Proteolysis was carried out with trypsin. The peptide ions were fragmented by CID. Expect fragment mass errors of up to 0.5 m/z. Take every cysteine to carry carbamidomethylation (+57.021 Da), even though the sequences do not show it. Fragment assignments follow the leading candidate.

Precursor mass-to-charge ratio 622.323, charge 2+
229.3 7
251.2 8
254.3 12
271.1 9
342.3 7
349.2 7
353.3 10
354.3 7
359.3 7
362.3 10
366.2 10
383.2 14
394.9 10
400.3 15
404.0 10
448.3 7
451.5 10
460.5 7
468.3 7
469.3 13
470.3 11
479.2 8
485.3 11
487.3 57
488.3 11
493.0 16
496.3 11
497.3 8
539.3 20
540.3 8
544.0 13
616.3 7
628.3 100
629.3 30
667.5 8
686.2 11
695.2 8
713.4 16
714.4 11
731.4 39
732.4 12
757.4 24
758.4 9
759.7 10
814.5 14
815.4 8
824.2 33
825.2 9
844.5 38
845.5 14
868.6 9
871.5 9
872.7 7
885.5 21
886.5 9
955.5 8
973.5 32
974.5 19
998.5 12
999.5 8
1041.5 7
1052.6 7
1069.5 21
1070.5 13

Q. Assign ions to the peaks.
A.
m/z 359.3: y3
m/z 487.3: y4
m/z 616.3: y5
m/z 731.4: y6
m/z 366.2: y6²⁺
m/z 844.5: y7
m/z 973.5: y8
m/z 271.1: b2
m/z 400.3: b3
m/z 628.3: b5
m/z 757.4: b6
m/z 885.5: b7
m/z 998.5: b8
m/z 1069.5: b9
m/z 229.3: y2-NH3
m/z 342.3: y3-NH3
m/z 469.3: y4-H2O
m/z 713.4: y6-H2O
m/z 955.5: y8-H2O
m/z 383.2: b3-NH3
m/z 496.3: b4-NH3
m/z 1052.6: b9-NH3
m/z 485.3: a4
m/z 1041.5: a9
m/z 488.3: y4 13C
m/z 629.3: b5 13C
m/z 732.4: y6 13C
m/z 758.4: b6 13C
m/z 845.5: y7 13C
m/z 886.5: b7 13C
m/z 974.5: y8 13C
m/z 999.5: b8 13C
m/z 1070.5: b9 13C

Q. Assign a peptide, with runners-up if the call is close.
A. NREIDEQIAR [99%]